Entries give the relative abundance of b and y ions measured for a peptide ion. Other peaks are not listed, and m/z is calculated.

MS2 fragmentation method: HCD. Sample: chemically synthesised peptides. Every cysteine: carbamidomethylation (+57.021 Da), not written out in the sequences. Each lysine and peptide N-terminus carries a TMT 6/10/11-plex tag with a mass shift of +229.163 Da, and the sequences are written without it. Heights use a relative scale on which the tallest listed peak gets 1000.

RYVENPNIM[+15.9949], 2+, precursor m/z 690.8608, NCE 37
[166.053,210] "y1"
[279.137,130] "y2"
[386.271,70] "b1"
[389.226,160] "b4++"
[446.248,400] "b5++"
[490.233,60] "y4"
[494.774,430] "b6++"
[549.335,30] "b2"
[551.796,1000] "b7++"
[608.338,80] "b8++"
[648.403,40] "b3"
[777.446,250] "b4"
[891.489,650] "b5"
[988.541,20] "b6"
[1102.584,460] "b7"
[1215.668,20] "b8"

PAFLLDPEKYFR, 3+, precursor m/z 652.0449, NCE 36
[175.119,60] "y1"
[398.260,50] "b2"
[421.758,50] "y4++"
[534.806,1000] "y6++"
[545.328,80] "b3"
[658.413,70] "b4"
[735.442,10] "b9++"
[771.497,30] "b5"
[886.524,340] "b6"
[890.508,10] "b11++"
[1068.604,50] "y6"
[1183.631,10] "y7"

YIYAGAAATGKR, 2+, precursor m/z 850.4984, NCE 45
[175.119,40] "y1"
[393.234,1000] "b1"
[506.318,280] "b2"
[669.381,90] "b3"
[761.483,50] "y5"
[797.440,130] "b5"
[868.477,80] "b6"
[903.557,60] "y7"
[939.514,50] "b7"
[960.579,50] "y8"
[1031.616,100] "y9"
[1194.679,120] "y10"
[1307.763,70] "y11"

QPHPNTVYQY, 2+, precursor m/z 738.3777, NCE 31
[182.081,30] "y1"
[310.140,70] "y2"
[358.229,210] "b1"
[402.222,240] "b5++"
[452.746,420] "b6++"
[455.282,30] "b2"
[473.203,50] "y3"
[502.280,390] "b7++"
[583.811,340] "b8++"
[592.340,1000] "b3"
[647.841,240] "b9++"
[689.393,20] "b4"
[803.436,70] "b5"
[884.415,70] "y7"
[904.484,90] "b6"
[1003.552,210] "b7"
[1166.616,150] "b8"

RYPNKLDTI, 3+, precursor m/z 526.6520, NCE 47
[132.102,464] "y1"
[193.639,976] "b1++"
[233.150,381] "y2"
[275.171,71] "b2++"
[380.719,333] "b4++"
[386.271,738] "b1"
[466.784,488] "y6++"
[515.311,107] "y7++"
[549.335,131] "b2"
[559.348,369] "b5++"
[596.842,250] "y8++"
[646.387,155] "b3"
[760.430,1000] "b4"
[818.518,71] "y5"
[932.561,60] "y6"
[1029.614,83] "y7"